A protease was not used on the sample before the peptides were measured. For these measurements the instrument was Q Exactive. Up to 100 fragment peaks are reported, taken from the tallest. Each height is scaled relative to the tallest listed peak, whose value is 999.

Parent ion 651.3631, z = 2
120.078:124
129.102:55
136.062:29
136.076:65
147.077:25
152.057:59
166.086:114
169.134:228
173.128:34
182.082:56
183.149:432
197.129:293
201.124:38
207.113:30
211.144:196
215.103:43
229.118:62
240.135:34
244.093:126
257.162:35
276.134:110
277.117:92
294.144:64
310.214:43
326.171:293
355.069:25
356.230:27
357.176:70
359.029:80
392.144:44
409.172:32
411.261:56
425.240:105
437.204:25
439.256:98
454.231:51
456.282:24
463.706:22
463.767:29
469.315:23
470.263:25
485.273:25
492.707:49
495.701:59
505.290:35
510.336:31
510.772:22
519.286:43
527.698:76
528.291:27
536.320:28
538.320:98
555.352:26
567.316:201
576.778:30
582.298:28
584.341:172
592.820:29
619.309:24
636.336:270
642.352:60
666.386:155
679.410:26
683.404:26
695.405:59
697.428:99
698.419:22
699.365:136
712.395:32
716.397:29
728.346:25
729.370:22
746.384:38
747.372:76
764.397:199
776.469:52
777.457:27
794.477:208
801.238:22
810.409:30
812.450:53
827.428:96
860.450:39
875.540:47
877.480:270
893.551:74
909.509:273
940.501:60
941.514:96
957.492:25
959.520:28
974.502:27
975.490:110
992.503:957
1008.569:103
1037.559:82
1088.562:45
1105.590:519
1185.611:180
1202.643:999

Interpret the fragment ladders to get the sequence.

The precursor sits at m/z 651.3631 with charge 2+, so the neutral mass is 1300.712 Da.

For the y series, read from the C-terminus and start from water plus a proton (19.018):
y1 166.086: +147.068 = F
y2 294.144: +128.058 = Q
y3 409.172: +115.028 = D
y5 636.336: +227.164 = possibly K + V (order not shown)
y6 764.397: +128.061 = Q
y7 877.480: +113.083 = L/I
y8 992.503: +115.023 = D
y9 1105.590: +113.087 = L/I
y10 1202.643: +97.053 = P
Subtract the last y ion from the whole peptide (MH+): 99.08 = V

b series | from N-terminus | start H+ (1.007):
b2 197.129: +196.122 = possibly P + V (order not shown)
b3 310.214: +113.085 = L/I
b4 425.240: +115.026 = D
b5 538.320: +113.080 = L/I
b6 666.386: +128.066 = Q
b7 794.477: +128.091 = K
b8 893.551: +99.074 = V
b9 1008.569: +115.018 = D
(MH+ - H2O) less the final b ion: 275.14 = possibly F + Q, or K + M(+15.99) (order not shown)

The matching sequence is VPIDLQKVDQF, which has a calculated mass of 1300.703 Da. Telling L from I takes more than these masses.

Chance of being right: 0.99
Fragment annotation: y1 166.086 | a2 169.134 | PI-CO internal 183.149 | b2 197.129 | ID-CO internal 201.124 | PI internal 211.144 | VD internal 215.103 | ID internal 229.118 | DQ internal 244.093 | QK internal 257.162 | y2-H2O 276.134 | y2-NH3 277.117 | y2 294.144 | b3 310.214 | PID internal 326.171 | QKV internal 356.230 | DLQ internal 357.176 | y3-NH3 392.144 | y3 409.172 | b4 425.240 | PIDL internal 439.256 | LQKV internal 469.315 | IDLQ internal 470.263 | DLQK internal 485.273 | b5 538.320 | PIDLQ internal 567.316 | y10-H2O 2+ 592.820 | y5-NH3 619.309 | y5 636.336 | prec-H2O 2+ 642.352 | b6 666.386 | PIDLQK internal 695.405 | y6-H2O 746.384 | y6-NH3 747.372 | y6 764.397 | b7-H2O 776.469 | b7-NH3 777.457 | b7 794.477 | y7-NH3 860.450 | b8-H2O 875.540 | y7 877.480 | b8 893.551 | y8-H2O 974.502 | y8-NH3 975.490 | y8 992.503 | b9 1008.569 | y9-NH3 1088.562 | y9 1105.590 | y10-NH3 1185.611 | y10 1202.643